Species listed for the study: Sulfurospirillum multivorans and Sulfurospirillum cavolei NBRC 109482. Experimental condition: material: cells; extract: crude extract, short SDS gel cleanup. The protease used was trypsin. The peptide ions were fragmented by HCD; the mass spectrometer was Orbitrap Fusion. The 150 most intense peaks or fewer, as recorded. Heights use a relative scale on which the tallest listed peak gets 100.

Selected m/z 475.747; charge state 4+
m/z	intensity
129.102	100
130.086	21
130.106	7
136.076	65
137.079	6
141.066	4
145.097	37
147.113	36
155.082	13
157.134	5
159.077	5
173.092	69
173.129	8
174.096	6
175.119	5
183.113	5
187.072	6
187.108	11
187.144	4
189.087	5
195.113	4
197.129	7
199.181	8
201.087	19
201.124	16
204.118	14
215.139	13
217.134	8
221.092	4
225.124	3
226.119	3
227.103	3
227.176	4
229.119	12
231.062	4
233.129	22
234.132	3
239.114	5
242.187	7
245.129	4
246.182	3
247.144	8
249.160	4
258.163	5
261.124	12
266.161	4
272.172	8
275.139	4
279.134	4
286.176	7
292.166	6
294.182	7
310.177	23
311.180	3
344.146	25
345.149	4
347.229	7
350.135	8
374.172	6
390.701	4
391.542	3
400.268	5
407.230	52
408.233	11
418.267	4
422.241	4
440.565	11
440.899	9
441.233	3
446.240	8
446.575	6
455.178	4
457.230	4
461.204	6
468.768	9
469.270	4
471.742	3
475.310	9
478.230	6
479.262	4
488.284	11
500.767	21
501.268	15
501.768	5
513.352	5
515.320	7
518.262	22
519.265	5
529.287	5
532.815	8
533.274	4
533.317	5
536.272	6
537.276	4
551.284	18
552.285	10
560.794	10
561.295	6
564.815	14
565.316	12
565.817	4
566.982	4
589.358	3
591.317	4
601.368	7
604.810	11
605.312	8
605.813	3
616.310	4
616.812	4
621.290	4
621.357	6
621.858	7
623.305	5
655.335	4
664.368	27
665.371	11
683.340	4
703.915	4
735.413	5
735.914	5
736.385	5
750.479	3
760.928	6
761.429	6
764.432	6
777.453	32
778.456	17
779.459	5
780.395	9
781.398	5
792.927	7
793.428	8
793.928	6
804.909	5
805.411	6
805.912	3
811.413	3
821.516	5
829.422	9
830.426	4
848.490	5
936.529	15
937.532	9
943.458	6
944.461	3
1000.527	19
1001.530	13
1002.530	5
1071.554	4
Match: KYGEITHKYPFEPYK
Estimated probability: 99%
Mods: none
Calculated monoisotopic mass: 1898.9567 Da
Matched intensity: 36%
Backbone bonds with an ion: 12 of 14
Assigned peaks:
  129.102 y1-H2O
  130.086 y1-NH3
  130.106 y1-H2O iso1
  136.076 imm Y
  137.079 imm Y iso1
  147.113 y1
  204.118 y3²⁺
  275.139 b2-NH3
  292.166 b2
  310.177 y2
  311.180 y2 iso1
  350.135 int YGE
  374.172 int PFE
  390.701 y6²⁺
  407.230 y3
  408.233 y3 iso1
  461.204 b4-NH3
  478.230 b4
  479.262 b8²⁺
  518.262 y4-H2O
  519.265 y4-H2O iso1
  536.272 y4
  537.276 y4 iso1
  560.794 b9²⁺
  561.295 b9²⁺ iso1
  591.317 b5
  604.810 y9²⁺
  605.312 y9²⁺ iso1
  605.813 y9²⁺ iso2
  655.335 y10²⁺
  683.340 y5
  780.395 y6
  781.398 y6 iso1
  804.909 y13²⁺
  805.411 y13²⁺ iso1
  805.912 y13²⁺ iso2
  811.413 b7-H2O
  829.422 b7
  830.426 b7 iso1
  943.458 y7
  944.461 y7 iso1
  1071.554 y8